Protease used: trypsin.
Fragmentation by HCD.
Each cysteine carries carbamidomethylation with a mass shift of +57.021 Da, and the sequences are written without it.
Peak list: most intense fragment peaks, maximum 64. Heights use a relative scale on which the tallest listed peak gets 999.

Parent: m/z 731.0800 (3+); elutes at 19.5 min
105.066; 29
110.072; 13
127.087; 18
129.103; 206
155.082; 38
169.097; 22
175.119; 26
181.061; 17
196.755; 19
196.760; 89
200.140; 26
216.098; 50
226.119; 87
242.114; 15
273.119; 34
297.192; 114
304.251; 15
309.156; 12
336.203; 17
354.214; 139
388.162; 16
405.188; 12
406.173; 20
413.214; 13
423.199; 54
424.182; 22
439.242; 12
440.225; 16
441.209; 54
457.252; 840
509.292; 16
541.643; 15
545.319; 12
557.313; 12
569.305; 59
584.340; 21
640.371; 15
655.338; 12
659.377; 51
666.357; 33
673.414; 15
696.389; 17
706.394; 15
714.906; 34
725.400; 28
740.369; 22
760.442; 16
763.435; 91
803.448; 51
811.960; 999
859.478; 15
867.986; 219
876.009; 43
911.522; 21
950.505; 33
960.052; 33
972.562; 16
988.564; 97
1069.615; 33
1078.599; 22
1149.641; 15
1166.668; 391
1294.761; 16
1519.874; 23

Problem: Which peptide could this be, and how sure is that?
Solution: SQGPAKPPPPRKPLPADPQGR
Chance of being right: 99%

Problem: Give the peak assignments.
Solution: 811.960 -> y15++ | 457.252 -> y4+ | 867.986 -> b17++ | 354.214 -> internal-GPAK | 297.192 -> internal-PAK | 988.564 -> y19++ | 763.435 -> y14++ | 226.119 -> internal-PQ | 569.305 -> b6+ | 423.199 -> b5-H2O+ | 441.209 -> b5+ | 803.448 -> y15-NH3++ | 659.377 -> y19+++ | 216.098 -> b2+ | 876.009 -> y16++ | 155.082 -> internal-GP | 273.119 -> b3+ | 714.906 -> y13++ | 960.052 -> y18++ | 950.505 -> y9+ | 666.357 -> b7+ | 725.400 -> precursor-NH3+++ | 175.119 -> y1+ | 200.140 -> internal-AK | 424.182 -> b5-NH3+ | 740.369 -> y7+ | 169.097 -> internal-PA | 1078.599 -> y10+ | 911.522 -> y17++ | 127.087 -> internal-GP-CO | 440.225 -> y4-NH3+ | 706.394 -> y13-NH3++ | 640.371 -> y18+++ | 859.478 -> b17-NH3++ | 673.414 -> internal-PPPPRK | 413.214 -> a5+ | 557.313 -> b11++ | 439.242 -> y4-H2O+ | 545.319 -> internal-PPPPR